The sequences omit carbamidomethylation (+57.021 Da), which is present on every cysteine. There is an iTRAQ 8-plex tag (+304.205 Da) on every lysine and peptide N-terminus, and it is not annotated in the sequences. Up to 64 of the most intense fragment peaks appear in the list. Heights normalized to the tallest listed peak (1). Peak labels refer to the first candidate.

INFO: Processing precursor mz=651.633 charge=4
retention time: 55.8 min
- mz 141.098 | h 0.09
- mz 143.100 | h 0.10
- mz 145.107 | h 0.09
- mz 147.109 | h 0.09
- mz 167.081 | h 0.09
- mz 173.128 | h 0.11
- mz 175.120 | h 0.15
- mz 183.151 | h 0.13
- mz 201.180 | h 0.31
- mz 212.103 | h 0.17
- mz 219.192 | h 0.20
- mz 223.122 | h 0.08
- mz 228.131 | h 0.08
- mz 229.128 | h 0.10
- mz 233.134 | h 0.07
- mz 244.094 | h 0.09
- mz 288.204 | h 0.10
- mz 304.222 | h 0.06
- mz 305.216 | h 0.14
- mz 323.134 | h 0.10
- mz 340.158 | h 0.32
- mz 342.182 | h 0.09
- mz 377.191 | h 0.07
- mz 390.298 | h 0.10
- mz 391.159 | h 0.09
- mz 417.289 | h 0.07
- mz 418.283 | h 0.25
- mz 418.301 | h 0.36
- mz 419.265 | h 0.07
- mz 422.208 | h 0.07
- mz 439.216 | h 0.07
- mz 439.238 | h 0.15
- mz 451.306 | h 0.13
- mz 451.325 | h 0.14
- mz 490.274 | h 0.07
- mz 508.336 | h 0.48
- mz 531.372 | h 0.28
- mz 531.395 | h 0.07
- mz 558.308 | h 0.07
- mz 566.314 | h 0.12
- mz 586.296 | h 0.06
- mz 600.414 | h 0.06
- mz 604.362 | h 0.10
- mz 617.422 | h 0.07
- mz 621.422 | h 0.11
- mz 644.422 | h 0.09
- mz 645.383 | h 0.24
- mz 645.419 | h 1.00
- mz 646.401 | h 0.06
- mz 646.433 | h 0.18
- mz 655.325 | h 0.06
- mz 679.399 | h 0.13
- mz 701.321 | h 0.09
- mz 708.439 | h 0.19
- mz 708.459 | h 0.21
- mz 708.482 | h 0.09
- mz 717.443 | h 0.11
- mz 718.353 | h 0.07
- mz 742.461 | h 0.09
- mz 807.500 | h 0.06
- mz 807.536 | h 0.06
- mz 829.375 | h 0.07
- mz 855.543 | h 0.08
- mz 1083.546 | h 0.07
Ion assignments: y1 451.325, y2 508.336, y3 621.422, y4 708.459, y5 807.536, b1 418.301, b2 531.372, b3 645.419, a1 390.298, a3 617.422, FDQ internal 391.159, PNQVF internal 586.296, PNQVFD internal 701.321, cleaved tag 305.216
Ranked matches:
  LLNPIPNQVFDQLVSIGK (good)
Cleavages seen: 8 of 17 | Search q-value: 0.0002 | Precursor neutral mass: 2602.503 Da

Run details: Source organism: Arachis hypogaea. Digestion protease: trypsin. Instrument | TripleTOF 5600.